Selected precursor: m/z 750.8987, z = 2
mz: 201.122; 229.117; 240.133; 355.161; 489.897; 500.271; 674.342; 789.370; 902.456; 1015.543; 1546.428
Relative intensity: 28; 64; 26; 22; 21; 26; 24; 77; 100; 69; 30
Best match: VEGSILIDGADVNAK
Confidence: 90%
Close rivals: none close
Modified residues: none | Calculated mass: 1499.7831 Da | Error: -0.2 ppm | Explained intensity: 79% | Cleavages seen: 5 of 14 | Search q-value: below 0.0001 | Source protein: Phosphate import ATP-binding protein PstB (pstB, B8GYG4) | Taxon: Caulobacter vibrioides | Observed mass: 1499.783 Da | Stretches of unproven order: V1-E2, G3-I5, G9-K15
Peaks accounted for: 902.456: y9, 789.370: y8, 1015.543: y10, 229.117: b2, 201.122: a2, 674.342: y7, 355.161: b4-H2O

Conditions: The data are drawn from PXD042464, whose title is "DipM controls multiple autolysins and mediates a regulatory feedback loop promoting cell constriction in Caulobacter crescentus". The sample originates from Caulobacter vibrioides. The sample: strain: NA1000 derivative; material: cells; extract: anti-FLAG co-immunoprecipitation after formaldehyde crosslinking. The sample was digested using trypsin. Instrument: Q Exactive Plus; fragmentation: HCD.